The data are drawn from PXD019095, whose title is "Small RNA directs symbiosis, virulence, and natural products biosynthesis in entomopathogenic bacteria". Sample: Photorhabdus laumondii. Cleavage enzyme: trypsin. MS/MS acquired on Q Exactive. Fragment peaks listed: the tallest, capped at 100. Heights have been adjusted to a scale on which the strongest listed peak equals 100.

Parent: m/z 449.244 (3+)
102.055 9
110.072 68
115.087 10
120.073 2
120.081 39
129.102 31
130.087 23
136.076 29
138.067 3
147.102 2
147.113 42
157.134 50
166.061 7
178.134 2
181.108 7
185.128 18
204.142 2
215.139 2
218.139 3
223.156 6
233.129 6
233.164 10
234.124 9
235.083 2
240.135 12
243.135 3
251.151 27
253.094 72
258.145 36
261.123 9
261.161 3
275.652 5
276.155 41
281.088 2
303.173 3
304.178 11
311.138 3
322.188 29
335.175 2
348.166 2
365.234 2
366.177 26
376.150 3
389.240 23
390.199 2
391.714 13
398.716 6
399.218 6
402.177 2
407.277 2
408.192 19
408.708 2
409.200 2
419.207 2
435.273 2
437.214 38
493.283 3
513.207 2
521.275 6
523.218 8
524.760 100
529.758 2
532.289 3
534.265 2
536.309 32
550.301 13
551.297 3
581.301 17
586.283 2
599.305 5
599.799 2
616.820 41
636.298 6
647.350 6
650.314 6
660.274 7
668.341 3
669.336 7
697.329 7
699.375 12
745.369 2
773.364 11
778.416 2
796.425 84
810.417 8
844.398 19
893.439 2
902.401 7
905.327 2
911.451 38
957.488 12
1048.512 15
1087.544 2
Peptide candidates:
- IALHDPYFIEK, probability 99%
Modified residues: none
Molecular formula: C65H96N14O17
Calculated monoisotopic mass: 1344.7078 Da
Bond coverage: 10 of 10
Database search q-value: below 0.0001
Organism: Photorhabdus laumondii
Measured neutral mass: 1344.710 Da
Labelled peaks: 524.760 is y8 2+, 796.425 is y6, 253.094 is internal HD, 110.072 is Imm-H, 157.134 is a2, 147.113 is y1, 276.155 is y2, 616.820 is y10 2+, 120.081 is Imm-F, 911.451 is y7, 437.214 is internal ALHD, 258.145 is y2-H2O, 536.309 is y4, 129.102 is y1-H2O, 136.076 is Imm-Y, 322.188 is internal ALH, 251.151 is internal LH, 366.177 is internal LHD, 130.087 is y1-NH3, 389.240 is y3, 408.192 is internal PYF, 185.128 is b2, 581.301 is y9 2+, 1048.512 is y8, 550.301 is b5, 957.488 is b8, 699.375 is y5, 233.164 is internal FI-CO, 261.123 is internal PY, 102.055 is Imm-E, 523.218 is internal DPYF, 810.417 is b7, 223.156 is internal LH-CO, 521.275 is internal PYFI, 233.129 is internal PY-CO, 647.350 is b6, 650.314 is internal PYFIE, 398.716 is y6 2+, 275.652 is b5 2+, 243.135 is internal IE, 376.150 is internal DPY, 532.289 is b5-H2O, 311.138 is internal YF, 261.161 is internal FI, 551.297 is b5 13C, 218.139 is b4 2+, 409.200 is internal PYF 13C, 215.139 is internal IE-CO, 513.207 is internal HDPY, 390.199 is y6-NH3 2+, 778.416 is y6-H2O, 407.277 is a4, 435.273 is b4, 893.439 is y7-H2O